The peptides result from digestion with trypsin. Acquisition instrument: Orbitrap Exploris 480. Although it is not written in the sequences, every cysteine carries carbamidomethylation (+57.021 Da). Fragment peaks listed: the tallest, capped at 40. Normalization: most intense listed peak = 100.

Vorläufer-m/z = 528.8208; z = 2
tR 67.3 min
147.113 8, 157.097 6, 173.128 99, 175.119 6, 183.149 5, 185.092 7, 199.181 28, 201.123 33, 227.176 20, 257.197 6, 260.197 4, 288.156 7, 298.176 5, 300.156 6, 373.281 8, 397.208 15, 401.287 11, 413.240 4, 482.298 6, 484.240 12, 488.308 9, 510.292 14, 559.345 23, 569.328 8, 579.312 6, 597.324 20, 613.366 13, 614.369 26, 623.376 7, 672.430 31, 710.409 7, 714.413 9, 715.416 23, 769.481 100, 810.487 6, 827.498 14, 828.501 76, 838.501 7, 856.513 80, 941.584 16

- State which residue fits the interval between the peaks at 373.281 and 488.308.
  Gap 115.027: aspartate (D), residue mass 115.027.

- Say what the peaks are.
  147.113 y1 +K; 260.197 y2 +I; 373.281 y3 +L; 488.308 y4 +D; 559.345 y5 +A; 672.430 y6 +L; 769.481 y7 +P; 856.513 y8 +S; 201.123 b2 +SI; 288.156 b3 +S; 569.328 b6 +PLA; 838.501 y8-H2O; 173.128 a2; 157.097 int. SP-CO; 185.092 int. SP; 199.181 int. LI-CO; 227.176 int. LI; 298.176 int. ISP; 300.156 int. LAD; 397.208 int. PLAD; 413.240 int. LADL; 510.292 int. PLADL; 623.376 int. PLADLI

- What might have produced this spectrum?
  * SISPLADLIK [very high]

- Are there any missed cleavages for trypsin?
  Zero.

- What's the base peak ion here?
  m/z 769.481 corresponds to y7, i.e. the last 7 residues (PLADLIK), charge 1+.